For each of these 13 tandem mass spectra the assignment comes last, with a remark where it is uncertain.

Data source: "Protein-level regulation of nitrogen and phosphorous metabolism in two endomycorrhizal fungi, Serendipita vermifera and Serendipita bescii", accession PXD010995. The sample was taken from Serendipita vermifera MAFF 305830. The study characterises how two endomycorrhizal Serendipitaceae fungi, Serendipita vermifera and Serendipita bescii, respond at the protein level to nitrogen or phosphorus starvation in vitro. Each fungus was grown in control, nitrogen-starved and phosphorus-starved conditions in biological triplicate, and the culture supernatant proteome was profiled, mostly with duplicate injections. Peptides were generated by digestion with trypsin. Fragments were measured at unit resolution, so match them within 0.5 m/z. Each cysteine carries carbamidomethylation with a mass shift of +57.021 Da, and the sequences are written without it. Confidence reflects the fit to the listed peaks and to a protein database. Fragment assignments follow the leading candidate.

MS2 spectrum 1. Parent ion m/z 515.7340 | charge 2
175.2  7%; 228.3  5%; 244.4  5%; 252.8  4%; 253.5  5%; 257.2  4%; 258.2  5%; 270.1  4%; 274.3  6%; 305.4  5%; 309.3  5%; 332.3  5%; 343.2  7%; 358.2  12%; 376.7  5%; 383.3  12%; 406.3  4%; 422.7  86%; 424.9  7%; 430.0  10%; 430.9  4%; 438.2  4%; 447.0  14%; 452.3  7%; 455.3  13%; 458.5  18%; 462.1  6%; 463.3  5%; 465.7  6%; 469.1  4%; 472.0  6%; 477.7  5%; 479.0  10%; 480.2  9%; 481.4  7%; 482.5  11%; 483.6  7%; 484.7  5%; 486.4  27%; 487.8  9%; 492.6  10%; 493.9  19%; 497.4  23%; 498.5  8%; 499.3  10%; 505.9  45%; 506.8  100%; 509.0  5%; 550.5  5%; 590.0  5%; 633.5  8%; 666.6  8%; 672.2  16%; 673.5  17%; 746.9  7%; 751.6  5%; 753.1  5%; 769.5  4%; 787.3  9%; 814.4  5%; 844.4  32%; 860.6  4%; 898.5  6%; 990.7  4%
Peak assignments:
358.2: y3
486.4: y4
672.2: y5
844.4: y7
422.7: y7²⁺
458.5: y8²⁺
673.5: b6
787.3: b7
506.8: p-H2O²⁺
Proposed sequence: DAN(+0.98)GWQNPK (confidence 0.95)

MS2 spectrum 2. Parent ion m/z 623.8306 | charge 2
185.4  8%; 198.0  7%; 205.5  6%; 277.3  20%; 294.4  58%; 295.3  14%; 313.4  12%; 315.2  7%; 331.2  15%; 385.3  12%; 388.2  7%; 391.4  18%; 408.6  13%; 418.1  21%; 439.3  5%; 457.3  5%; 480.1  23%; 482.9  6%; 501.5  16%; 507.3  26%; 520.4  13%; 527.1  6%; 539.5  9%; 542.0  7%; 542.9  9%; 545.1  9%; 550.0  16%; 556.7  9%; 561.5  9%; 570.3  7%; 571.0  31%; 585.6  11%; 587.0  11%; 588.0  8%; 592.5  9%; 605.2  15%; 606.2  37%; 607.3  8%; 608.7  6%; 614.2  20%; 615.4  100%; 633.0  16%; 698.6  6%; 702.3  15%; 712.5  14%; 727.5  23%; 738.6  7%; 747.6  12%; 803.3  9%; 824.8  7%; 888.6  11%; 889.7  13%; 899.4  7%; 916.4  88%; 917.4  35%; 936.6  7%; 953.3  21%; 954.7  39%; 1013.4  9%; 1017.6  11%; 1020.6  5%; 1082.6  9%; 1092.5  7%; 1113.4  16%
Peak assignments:
331.2: y3
501.5: y5
727.5: y7
953.3: y9
294.4: b2
391.4: b3
520.4: b4
803.3: b7
916.4: b8
936.6: y9-NH3
277.3: b2-NH3
899.4: b8-NH3
1082.6: b10-H2O
917.4: b8 iso1
Proposed sequence: HRPEPQ(+0.98)GLPSK (confidence 0.98)

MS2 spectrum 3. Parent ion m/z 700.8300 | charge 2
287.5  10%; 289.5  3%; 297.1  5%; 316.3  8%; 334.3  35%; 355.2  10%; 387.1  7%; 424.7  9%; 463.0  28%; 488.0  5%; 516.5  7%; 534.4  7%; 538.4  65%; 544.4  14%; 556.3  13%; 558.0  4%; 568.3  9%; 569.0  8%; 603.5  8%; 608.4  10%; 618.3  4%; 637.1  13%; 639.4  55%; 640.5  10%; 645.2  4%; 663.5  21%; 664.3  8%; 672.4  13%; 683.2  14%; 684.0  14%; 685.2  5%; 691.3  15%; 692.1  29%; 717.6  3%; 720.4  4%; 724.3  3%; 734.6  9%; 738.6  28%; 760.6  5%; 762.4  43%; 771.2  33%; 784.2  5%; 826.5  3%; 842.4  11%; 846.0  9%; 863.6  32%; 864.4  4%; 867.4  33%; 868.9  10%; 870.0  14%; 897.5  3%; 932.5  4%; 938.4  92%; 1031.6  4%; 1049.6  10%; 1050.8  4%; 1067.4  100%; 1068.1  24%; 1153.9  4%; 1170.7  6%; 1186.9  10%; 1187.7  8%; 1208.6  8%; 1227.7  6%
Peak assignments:
538.4: y4
639.4: y5
738.6: y6
867.4: y7
938.4: y8
1067.4: y9
334.3: b2
534.4: b4
663.5: b5
762.4: b6
863.6: b7
720.4: y6-H2O
1049.6: y9-H2O
316.3: b2-H2O
516.5: b4-H2O
645.2: b5-H2O
932.5: b8-H2O
1208.6: b10-H2O
692.1: p-H2O²⁺
640.5: y5 iso1
864.4: b7 iso1
Proposed sequence: FWEAQ(+0.98)VTSFER (confidence 0.99)

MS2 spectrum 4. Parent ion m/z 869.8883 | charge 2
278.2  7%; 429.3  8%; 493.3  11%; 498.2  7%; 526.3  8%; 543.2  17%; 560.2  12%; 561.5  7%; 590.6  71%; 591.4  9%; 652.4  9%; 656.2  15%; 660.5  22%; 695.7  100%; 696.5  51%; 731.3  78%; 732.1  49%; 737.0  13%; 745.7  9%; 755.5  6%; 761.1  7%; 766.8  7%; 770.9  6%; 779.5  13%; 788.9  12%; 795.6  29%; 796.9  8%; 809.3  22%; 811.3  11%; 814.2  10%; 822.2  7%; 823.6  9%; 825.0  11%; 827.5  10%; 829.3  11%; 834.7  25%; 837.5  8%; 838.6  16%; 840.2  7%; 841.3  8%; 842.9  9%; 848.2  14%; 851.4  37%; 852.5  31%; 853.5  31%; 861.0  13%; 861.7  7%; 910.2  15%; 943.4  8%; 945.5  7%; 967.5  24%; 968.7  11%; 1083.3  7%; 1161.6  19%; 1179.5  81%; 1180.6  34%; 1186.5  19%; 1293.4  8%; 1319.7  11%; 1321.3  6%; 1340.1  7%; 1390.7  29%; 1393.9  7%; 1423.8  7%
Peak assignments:
795.6: y7
967.5: y9
1179.5: y11
590.6: y11²⁺
1390.7: y13
695.7: y13²⁺
731.3: y14²⁺
278.2: b2
560.2: b5
829.3: b8
1161.6: y11-H2O
779.5: y15-H2O²⁺
429.3: b4-NH3
543.2: b5-NH3
755.5: b7-NH3
811.3: b8-H2O
1186.5: b12-NH3
861.0: p-H2O²⁺
968.7: y9 iso1
1180.6: y11 iso1
Proposed sequence: YNAPNPN(+0.98)GDSGDFTIR (confidence 0.85)

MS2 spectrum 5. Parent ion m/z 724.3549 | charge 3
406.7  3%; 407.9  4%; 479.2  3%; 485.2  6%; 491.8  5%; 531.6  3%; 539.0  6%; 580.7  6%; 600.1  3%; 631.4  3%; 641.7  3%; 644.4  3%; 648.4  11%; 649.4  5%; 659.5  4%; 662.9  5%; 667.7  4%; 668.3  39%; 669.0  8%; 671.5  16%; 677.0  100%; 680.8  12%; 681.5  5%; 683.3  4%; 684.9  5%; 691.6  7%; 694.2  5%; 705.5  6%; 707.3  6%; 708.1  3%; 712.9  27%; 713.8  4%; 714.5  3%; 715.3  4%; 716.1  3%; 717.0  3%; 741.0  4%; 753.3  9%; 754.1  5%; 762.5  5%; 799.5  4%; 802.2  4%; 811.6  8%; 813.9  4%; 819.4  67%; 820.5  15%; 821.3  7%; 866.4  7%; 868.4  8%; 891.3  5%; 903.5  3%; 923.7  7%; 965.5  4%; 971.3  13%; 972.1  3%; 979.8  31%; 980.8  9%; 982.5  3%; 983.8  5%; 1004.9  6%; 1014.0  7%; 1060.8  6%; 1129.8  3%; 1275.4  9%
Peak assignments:
648.4: y6
868.4: y8
982.5: y9
677.0: y13²⁺
741.0: y15²⁺
923.7: y18²⁺
979.8: y19²⁺
819.4: b8
1060.8: b11
680.8: b14²⁺
762.5: b15²⁺
631.4: y6-NH3
971.3: y19-H2O²⁺
753.3: b15-H2O²⁺
649.4: y6 iso1
820.5: b8 iso1
Proposed sequence: VIIDLHGAPGSQ(+0.98)NGYDNSGQK (confidence 0.55); VIIDLHGAPGSQN(+0.98)GYDNSGQK (confidence 0.40)

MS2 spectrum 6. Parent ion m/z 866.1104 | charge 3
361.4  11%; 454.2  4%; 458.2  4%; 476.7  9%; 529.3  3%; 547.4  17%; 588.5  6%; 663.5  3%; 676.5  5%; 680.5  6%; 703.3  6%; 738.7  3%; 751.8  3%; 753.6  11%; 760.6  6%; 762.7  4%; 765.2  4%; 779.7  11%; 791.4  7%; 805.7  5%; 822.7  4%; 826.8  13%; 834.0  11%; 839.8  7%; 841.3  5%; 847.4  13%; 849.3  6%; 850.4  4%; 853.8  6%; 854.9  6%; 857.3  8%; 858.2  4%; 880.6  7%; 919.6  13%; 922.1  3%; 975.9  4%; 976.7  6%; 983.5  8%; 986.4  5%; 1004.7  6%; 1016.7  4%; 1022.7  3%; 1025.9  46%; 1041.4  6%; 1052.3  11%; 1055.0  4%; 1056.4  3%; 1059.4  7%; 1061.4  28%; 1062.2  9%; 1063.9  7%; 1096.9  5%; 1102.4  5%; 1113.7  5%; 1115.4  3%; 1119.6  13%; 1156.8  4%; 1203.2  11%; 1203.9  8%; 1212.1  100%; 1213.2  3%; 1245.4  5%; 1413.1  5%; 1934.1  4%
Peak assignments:
361.4: y3
547.4: y5
1245.4: y11
1022.7: b10
676.5: b13²⁺
1025.9: b19²⁺
1061.4: b20²⁺
1212.1: b23²⁺
458.2: y4-H2O
529.3: y5-H2O
857.3: y8-H2O
986.4: y9-H2O
1115.4: y10-NH3
454.2: b5-H2O
1119.6: b11-H2O
1052.3: b20-H2O²⁺
1203.9: y22-H2O²⁺ or y22-NH3²⁺
858.2: y8-H2O iso1
Proposed sequence: DGLSVPLKLVDN(+0.98)VLQEDNVADGER (confidence 0.75); DGLSVPLKLVDNVLQ(+0.98)EDNVADGER (confidence 0.05)

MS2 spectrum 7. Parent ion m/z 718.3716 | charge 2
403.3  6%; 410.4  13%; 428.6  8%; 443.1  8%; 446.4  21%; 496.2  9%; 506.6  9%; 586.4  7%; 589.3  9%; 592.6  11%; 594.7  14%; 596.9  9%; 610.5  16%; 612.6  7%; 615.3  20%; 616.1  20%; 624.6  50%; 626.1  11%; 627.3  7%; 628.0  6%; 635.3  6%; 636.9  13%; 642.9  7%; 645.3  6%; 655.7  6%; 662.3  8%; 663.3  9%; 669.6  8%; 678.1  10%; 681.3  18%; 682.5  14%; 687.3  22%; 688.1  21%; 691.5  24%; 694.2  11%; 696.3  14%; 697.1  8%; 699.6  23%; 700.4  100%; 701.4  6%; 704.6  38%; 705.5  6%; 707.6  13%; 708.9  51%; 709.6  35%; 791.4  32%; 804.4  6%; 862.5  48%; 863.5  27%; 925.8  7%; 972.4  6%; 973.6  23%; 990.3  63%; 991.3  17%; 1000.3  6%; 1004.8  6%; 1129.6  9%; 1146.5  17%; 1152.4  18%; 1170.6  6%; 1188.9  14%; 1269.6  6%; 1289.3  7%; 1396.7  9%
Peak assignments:
589.3: y5
704.6: y6
791.4: y7
862.5: y8
990.3: y9
1146.5: y11
624.6: y12²⁺
446.4: b5
645.3: b7
687.3: y6-NH3
972.4: y9-H2O
1129.6: y11-NH3
1170.6: b12-H2O
708.9: p-H2O²⁺
705.5: y6 iso1
863.5: y8 iso1
991.3: y9 iso1
Proposed sequence: STTGVQASN(+0.98)ELVTK (confidence 0.98)

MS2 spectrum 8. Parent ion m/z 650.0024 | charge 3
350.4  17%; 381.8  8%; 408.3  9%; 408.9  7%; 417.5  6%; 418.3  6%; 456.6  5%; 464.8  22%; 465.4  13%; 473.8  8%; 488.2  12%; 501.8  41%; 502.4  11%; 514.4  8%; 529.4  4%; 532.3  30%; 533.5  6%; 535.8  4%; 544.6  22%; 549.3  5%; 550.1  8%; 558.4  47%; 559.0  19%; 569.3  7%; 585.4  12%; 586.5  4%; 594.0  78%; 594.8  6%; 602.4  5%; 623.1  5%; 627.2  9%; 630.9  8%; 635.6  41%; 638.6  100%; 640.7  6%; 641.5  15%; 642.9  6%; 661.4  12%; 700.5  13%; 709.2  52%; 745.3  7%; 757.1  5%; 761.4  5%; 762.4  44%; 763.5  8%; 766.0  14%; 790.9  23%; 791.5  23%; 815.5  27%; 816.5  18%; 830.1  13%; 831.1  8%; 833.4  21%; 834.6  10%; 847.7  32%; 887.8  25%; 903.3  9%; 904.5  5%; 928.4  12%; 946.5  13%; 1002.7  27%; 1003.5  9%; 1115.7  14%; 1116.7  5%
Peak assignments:
532.3: y4
762.4: y6
381.8: y6²⁺
833.4: y7
417.5: y7²⁺
946.5: y8
473.8: y8²⁺
350.4: b3
1002.7: b10
501.8: b10²⁺
1115.7: b11
558.4: b11²⁺
594.0: b12²⁺
709.2: b14²⁺
766.0: b15²⁺
830.1: b16²⁺
887.8: b17²⁺
745.3: y6-NH3
815.5: y7-H2O
928.4: y8-H2O
847.7: y16-H2O²⁺
757.1: b15-H2O²⁺
635.6: b13-H2O²⁺ or y12-H2O²⁺
661.4: y5 or b6
533.5: y4 iso1
763.5: y6 iso1
816.5: y7-H2O iso1
834.6: y7 iso1
1003.5: b10 iso1
1116.7: b11 iso1
Proposed sequence: VHLPVDQGGVLATENQN(+0.98)R (confidence 0.50); VHLPVDQGGVLATENQ(+0.98)NR (confidence 0.40); VHLPVDQGGVLATEN(+0.98)QNR (confidence 0.05)

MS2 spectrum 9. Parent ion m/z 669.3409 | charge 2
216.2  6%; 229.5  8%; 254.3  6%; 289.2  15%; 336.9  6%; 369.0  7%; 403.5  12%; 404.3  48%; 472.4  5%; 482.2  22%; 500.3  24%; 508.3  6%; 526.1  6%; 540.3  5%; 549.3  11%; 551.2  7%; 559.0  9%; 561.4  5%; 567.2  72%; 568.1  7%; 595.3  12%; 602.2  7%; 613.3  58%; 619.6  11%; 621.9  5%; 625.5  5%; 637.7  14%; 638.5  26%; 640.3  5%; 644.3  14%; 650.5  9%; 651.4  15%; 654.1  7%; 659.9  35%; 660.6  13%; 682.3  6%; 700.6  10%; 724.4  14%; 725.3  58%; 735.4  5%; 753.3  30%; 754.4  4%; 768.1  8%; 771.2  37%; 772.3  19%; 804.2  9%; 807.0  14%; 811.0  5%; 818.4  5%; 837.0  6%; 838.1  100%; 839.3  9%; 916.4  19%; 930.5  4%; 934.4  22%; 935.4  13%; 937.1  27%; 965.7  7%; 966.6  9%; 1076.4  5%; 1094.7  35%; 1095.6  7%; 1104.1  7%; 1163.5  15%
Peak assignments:
404.3: y3
567.2: y4
725.3: y6
561.4: y10²⁺
500.3: b5
613.3: b6
771.2: b8
934.4: b9
1163.5: b11
482.2: b5-H2O
595.3: b6-H2O
682.3: b7-H2O
753.3: b8-H2O
916.4: b9-H2O
659.9: p-H2O²⁺
568.1: y4 iso1
772.3: b8 iso1
935.4: b9 iso1
Proposed sequence: TDLAVLSAYNN(+0.98)R (confidence 0.55); TDLAVLSAYN(+0.98)NR (confidence 0.45)

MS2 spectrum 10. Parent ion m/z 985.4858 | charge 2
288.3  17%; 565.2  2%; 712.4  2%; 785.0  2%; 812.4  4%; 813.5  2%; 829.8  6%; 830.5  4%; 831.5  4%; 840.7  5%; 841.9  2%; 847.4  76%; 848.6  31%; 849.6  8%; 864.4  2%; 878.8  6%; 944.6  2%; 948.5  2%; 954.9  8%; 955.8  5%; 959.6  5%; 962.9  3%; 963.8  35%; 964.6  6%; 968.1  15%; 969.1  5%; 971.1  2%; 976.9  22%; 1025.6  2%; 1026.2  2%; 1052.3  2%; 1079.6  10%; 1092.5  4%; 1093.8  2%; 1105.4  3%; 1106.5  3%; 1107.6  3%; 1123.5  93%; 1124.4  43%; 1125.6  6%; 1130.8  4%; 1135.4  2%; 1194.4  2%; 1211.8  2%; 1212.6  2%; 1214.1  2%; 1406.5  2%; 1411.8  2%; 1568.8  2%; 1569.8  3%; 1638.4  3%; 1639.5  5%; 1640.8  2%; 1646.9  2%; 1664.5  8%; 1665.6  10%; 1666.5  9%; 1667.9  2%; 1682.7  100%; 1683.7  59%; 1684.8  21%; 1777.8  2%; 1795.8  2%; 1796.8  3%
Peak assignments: none made
Proposed sequence: not identified

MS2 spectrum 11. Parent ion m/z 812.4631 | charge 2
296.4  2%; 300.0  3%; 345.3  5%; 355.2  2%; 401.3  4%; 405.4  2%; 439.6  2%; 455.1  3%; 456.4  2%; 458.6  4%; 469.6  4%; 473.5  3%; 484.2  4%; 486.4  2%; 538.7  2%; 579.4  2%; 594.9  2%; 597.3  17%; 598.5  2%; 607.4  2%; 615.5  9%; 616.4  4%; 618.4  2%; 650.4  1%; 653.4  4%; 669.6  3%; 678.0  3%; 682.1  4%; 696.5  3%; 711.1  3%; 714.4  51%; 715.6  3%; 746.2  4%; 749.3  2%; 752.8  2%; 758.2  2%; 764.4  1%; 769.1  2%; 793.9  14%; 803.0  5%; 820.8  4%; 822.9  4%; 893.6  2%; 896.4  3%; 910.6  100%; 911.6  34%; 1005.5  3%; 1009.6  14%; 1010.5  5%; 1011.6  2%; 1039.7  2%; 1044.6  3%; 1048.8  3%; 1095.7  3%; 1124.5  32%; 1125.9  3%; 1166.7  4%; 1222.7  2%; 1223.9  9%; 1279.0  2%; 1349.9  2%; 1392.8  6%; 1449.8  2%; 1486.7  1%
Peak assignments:
345.3: y3
910.6: y9
1009.6: y10
1124.5: y11
1223.9: y12
401.3: b4
615.5: b6
1095.7: b11
1166.7: b12
1392.8: b14
1449.8: b15
597.3: b6-H2O
714.4: b7 or y7
616.4: b6 iso1
911.6: y9 iso1
1010.5: y10 iso1
Proposed sequence: TGQ(+0.98)IVDVPVGQALLGR (confidence 0.95)

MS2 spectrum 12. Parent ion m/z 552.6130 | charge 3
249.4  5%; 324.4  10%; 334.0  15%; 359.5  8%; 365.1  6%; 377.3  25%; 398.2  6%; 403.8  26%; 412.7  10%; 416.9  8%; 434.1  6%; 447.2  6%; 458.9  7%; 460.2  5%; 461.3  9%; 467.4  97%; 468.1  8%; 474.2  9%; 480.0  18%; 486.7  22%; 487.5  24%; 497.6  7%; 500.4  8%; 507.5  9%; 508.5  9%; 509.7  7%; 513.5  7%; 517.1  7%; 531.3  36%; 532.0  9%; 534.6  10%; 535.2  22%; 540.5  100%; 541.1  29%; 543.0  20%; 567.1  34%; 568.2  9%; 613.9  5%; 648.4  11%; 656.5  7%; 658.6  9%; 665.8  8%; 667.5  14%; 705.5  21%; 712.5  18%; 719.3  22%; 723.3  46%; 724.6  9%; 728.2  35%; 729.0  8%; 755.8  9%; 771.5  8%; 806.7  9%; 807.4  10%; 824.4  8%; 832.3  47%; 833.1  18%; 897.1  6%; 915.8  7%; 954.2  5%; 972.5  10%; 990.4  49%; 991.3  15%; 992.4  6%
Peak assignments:
567.1: y5
723.3: y7
824.4: y8
412.7: y8²⁺
719.3: b6
832.3: b7
467.4: b8²⁺
990.4: b9
755.8: b14²⁺
403.8: y8-H2O²⁺
460.2: y9-H2O²⁺
486.7: b9-H2O²⁺
568.2: y5 iso1
833.1: b7 iso1
991.3: b9 iso1
Proposed sequence: TPEYVQ(+0.98)ITGVGDFTK (confidence 0.75)

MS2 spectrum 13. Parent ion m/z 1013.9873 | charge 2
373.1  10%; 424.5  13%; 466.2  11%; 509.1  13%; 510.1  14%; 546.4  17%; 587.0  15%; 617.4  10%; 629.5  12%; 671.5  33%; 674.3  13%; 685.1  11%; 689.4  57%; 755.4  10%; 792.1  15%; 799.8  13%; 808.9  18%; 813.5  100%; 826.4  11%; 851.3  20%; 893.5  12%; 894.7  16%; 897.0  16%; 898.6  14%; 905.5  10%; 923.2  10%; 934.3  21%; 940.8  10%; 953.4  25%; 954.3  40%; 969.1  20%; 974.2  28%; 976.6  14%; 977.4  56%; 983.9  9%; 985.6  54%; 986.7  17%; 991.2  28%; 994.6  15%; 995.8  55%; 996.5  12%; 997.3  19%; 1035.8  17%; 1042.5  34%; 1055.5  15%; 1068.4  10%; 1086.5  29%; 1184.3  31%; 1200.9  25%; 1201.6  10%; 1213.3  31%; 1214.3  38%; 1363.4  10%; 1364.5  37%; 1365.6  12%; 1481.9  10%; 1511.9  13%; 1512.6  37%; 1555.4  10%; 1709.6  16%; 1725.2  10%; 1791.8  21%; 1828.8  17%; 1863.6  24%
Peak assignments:
546.4: y5
617.4: y6
813.5: y8
985.6: y10
1086.5: y11
1201.6: y12
1364.5: y13
1511.9: y14
1828.8: y17
826.4: b7
1042.5: b9
1214.3: b11
923.2: b8-H2O
1791.8: b17-H2O
986.7: y10 iso1
1365.6: y13 iso1
Proposed sequence: TPTSEFYN(+0.98)TGDPVAQSIAK (confidence 0.99)